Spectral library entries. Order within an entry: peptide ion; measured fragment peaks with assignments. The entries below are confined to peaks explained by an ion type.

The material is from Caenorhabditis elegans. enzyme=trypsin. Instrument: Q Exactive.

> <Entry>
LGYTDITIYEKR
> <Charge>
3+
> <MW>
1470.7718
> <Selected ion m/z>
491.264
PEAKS
136.076: 1.000 imm. Y
143.118: 0.213 a2
171.113: 0.199 b2
175.119: 0.324 y1
193.097: 0.427 internal-GY-CO
221.092: 0.197 internal-GY
303.213: 0.271 y2
322.138: 0.080 internal-GYT
362.134: 0.044 internal-YTD-H2O
380.144: 0.108 internal-YTD
405.227: 0.092 y6++
432.259: 0.147 y3
437.166: 0.118 internal-GYTD
461.771: 0.092 y7++
519.283: 0.092 y8++
550.248: 0.086 b5
560.804: 0.047 y9-H2O++
569.808: 0.270 y9++
595.319: 0.529 y4
663.327: 0.040 b6
670.841: 0.087 y11-H2O++
679.853: 0.151 y11++
708.405: 0.328 y5
809.449: 0.793 y6
922.534: 0.206 y7
1037.561: 0.210 y8
1138.602: 0.133 y9
//
Certainty: almost certain